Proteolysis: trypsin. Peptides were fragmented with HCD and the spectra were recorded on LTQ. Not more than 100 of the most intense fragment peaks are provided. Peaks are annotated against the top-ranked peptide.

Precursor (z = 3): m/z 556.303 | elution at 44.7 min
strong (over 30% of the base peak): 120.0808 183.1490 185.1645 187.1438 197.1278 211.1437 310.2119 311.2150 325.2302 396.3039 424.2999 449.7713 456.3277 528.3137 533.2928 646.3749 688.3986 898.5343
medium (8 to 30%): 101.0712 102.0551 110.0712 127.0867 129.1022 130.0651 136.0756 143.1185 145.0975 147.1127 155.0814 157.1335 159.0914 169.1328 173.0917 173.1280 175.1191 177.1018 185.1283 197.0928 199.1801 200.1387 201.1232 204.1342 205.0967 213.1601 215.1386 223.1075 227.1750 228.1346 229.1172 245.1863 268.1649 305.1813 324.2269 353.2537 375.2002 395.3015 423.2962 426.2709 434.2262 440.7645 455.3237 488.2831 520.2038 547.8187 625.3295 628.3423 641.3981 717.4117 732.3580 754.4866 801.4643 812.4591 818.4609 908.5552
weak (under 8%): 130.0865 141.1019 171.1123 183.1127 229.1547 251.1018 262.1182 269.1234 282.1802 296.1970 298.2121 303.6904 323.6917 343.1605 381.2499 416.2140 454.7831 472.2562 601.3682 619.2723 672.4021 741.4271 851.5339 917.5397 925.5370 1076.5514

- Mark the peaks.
    147.1127 y1
  204.1342 y2
  305.1813 y3
  434.2262 y4
  533.2928 y5
  646.3749 y6
  323.6917 y6(2+)
  717.4117 y7
  818.4609 y8
  213.1601 b2
  129.1022 y1-H2O
  130.0865 y1-NH3
  416.2140 y4-H2O
  282.1802 b3-H2O
  732.3580 b7-H2O
  185.1645 a2
  102.0551 Imm-E
  136.0756 Imm-Y

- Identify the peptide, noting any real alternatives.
  LVSYGTEVTAIVETGK (0.99)
Probably co-isolated: GFGPLLPGNLK/2 at m/z 556.83, with b2 205.0967, b3 262.1182, b5 472.2562, y5 528.3137, y6 641.3981, y7 754.4866, y8 851.5339, y9 908.5552